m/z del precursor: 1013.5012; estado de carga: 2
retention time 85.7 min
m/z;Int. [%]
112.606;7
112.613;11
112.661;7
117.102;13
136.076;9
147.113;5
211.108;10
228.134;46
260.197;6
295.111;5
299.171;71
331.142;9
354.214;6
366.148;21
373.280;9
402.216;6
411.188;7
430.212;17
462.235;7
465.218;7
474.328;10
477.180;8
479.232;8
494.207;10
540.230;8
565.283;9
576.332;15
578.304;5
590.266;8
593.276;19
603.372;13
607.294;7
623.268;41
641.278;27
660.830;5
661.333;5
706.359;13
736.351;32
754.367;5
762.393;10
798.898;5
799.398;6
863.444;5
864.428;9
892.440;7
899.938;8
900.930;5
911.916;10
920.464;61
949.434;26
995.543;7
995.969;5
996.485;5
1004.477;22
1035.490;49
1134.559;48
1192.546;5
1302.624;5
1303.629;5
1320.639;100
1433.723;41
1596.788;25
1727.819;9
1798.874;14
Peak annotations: y1 +K = 147.11, y5 = 576.33, y7 +GE = 762.39, y8 +T = 863.44, y9 +G = 920.46, y10 +D = 1035.49, y11 +V = 1134.56, y12 +W = 1320.64, y12(2+) = 660.83, y13 +I = 1433.72, y14 +Y = 1596.79, y14(2+) = 798.90, y15 +M = 1727.82, y16 +A = 1798.87, y16(2+) = 899.94, b2 +VQ = 228.13, b3 +A = 299.17, b4 +M = 430.21, b5 +Y = 593.28, b6 +I = 706.36, b7 +W = 892.44, y12-H2O = 1302.62, b2-NH3 = 211.11, b12-H2O = 1303.63, a4 = 402.22, a5 = 565.28, internal-MY = 295.11, internal-QAM = 331.14, internal-AMY = 366.15, internal-AMYI = 479.23, internal-QAMY = 494.21, immonium Y = 136.08, y12(2+) iso1 = 661.33, y14(2+) iso1 = 799.40
Sequence: VQAMYIWVDGTGEGLRCK
Match probability: 99%
PTMs: none
Elemental formula: C89H140N24O26S2
Monoisotopic mass: 2024.9812 Da
Error: +3.3 ppm
Explained intensity: 67%
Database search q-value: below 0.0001
Protein: Glutamine synthetase (Glul, P15105)
Species: Mus musculus
Precursor neutral mass: 2024.988 Da

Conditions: Organism(s): Mus musculus. The sample: strain: C57BL/10J; extract: SDS lysate, MED FASP LysC and trypsin digest. The sample was digested using trypsin. The instrument in this experiment was Q Exactive HF; ions were fragmented by HCD.